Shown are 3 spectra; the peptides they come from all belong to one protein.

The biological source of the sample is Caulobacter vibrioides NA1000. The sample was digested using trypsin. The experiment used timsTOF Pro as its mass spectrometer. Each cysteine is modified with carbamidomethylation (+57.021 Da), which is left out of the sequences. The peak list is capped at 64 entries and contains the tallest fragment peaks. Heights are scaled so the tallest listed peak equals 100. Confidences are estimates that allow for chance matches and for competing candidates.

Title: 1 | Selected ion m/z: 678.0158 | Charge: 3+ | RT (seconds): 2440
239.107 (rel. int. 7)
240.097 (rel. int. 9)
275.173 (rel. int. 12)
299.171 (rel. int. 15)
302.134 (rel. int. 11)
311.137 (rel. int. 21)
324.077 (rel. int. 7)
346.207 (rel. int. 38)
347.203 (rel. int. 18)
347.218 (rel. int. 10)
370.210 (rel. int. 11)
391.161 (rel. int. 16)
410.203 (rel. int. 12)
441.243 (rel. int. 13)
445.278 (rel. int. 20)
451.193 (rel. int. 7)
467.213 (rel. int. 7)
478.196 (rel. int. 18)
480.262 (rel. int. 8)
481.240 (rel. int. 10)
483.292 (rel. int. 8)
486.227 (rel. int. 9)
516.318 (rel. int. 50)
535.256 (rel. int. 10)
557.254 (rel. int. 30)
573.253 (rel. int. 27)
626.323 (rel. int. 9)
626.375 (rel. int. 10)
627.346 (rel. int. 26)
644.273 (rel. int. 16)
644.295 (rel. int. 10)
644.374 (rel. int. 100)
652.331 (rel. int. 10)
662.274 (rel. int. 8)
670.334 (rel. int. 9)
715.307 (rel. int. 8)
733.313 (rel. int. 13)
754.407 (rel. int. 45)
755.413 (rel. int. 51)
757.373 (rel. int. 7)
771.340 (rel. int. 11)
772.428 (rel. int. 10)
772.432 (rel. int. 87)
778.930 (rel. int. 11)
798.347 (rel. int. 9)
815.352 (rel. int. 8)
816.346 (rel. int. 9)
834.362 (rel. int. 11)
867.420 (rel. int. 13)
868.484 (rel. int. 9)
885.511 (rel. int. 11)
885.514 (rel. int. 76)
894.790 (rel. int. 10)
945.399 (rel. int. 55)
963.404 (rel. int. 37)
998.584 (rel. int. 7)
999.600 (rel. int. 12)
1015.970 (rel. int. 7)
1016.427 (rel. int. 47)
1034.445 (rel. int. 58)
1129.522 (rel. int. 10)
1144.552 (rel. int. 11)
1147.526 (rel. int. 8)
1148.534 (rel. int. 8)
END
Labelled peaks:
mz,ion
644.374,y7
772.432,y8
885.514,y9
1034.445,b10
945.399,b9-H2O
755.413,y8-NH3
516.318,y6
1016.427,b10-H2O
346.207,y4
963.404,b9
557.254,int PSATEA
627.346,y7-NH3
445.278,y5
478.196,b4
644.273,b6-H2O
391.161,b3
299.171,int QAV
733.313,b7
441.243,int LQQA
275.173,y3
370.210,int LQQ
302.134,int ATE
834.362,b8
1129.522,b11-H2O
868.484,y9-NH3
816.346,b8-H2O
715.307,b7-H2O
483.292,int LLQQ
1147.526,b11
1148.534,b11 M+1
662.274,b6
998.584,y10
Match: FDQSPSATEALLQQAVAAGK
P(correct): 99%

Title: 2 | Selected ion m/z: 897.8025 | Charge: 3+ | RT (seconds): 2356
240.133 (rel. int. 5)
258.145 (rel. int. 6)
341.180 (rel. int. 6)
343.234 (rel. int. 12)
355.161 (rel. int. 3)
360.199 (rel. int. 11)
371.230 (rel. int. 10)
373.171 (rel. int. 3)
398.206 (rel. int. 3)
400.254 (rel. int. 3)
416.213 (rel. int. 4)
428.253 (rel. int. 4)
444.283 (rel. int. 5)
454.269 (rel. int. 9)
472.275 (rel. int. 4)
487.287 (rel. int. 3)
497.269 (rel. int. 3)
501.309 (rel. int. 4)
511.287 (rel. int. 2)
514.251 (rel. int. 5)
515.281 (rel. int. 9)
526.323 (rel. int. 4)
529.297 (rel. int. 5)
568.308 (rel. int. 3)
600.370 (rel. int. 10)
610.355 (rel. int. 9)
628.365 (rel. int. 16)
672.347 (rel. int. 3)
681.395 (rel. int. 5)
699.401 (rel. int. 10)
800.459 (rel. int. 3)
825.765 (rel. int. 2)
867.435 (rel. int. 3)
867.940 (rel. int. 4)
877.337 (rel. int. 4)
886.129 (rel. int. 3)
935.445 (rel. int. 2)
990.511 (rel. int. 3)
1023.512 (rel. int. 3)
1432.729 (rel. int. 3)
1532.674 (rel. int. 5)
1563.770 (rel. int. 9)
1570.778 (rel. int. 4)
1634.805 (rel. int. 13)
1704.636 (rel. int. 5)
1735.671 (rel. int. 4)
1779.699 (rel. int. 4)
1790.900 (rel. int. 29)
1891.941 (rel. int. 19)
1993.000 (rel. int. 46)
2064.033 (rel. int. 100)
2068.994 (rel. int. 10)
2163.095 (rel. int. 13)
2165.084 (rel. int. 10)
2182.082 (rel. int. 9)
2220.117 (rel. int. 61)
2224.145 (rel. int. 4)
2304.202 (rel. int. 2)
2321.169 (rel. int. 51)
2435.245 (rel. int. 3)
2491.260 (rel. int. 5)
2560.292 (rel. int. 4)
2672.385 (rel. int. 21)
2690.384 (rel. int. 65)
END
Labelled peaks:
mz,ion
2064.033,y20
2220.117,y22
2321.169,y23
1993.000,y19
1790.900,y17
1891.941,y18
628.365,b7
1634.805,y15
2163.095,y21
343.234,a4
360.199,y4
371.230,b4
699.401,b8
600.370,a7
454.269,b5-H2O
1563.770,y14
610.355,b7-H2O
258.145,b3
681.395,b8-H2O
529.297,b6
444.283,a5
240.133,b3-H2O
2491.260,y25
867.940,y16++ M+1
472.275,b5
2560.292,y26-H2O
1432.729,y13
1023.512,y20-H2O++
990.511,y9
800.459,b9
867.435,y16++
511.287,b6-H2O
Match: LSGLTGVATTGVAMNITNYRPVDAGGR
P(correct): 99%

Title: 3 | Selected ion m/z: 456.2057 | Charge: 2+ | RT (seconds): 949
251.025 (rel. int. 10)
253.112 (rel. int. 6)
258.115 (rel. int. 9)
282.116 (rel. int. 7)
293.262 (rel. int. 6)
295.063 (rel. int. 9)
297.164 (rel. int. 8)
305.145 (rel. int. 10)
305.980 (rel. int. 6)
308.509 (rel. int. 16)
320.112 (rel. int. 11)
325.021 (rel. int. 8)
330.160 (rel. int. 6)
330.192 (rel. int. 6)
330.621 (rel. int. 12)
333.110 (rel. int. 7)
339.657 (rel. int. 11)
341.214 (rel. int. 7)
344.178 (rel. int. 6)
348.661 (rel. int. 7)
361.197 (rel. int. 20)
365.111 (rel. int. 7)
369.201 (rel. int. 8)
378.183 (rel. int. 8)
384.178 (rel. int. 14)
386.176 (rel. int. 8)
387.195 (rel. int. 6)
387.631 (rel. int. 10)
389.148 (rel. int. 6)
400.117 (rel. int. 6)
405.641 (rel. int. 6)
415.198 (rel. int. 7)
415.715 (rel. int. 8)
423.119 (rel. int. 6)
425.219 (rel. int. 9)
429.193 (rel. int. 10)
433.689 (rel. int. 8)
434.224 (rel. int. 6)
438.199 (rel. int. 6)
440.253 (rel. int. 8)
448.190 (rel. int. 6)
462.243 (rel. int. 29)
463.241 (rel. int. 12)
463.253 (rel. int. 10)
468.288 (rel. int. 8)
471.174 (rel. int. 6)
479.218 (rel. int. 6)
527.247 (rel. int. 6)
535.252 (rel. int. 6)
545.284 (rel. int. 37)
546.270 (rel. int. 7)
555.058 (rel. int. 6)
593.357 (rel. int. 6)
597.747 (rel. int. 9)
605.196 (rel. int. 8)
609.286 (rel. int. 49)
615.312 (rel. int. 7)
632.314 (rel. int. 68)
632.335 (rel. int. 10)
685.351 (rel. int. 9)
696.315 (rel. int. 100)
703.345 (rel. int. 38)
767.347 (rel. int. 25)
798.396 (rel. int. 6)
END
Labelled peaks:
mz,ion
696.315,y5
632.314,y5-CH4SO
609.286,y4
545.284,y4-CH4SO
462.243,y3
767.347,y6
361.197,y2
384.178,y6++
339.657,y5-H2O++
305.145,y4++
348.661,y5++
344.178,y2-NH3
Match: GSASM(ox)TWR
P(correct): 99%

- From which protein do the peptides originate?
  TonB-dependent outer membrane receptor (CCNA_01034, A0A0H3C8G9).

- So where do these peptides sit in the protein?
  LSGLTGVATTGVAMNITNYRPVDAGGR (507-533), FDQSPSATEALLQQAVAAGK (949-968), GSASMTWR (991-998).

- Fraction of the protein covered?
  55 of 1094 residues (5%).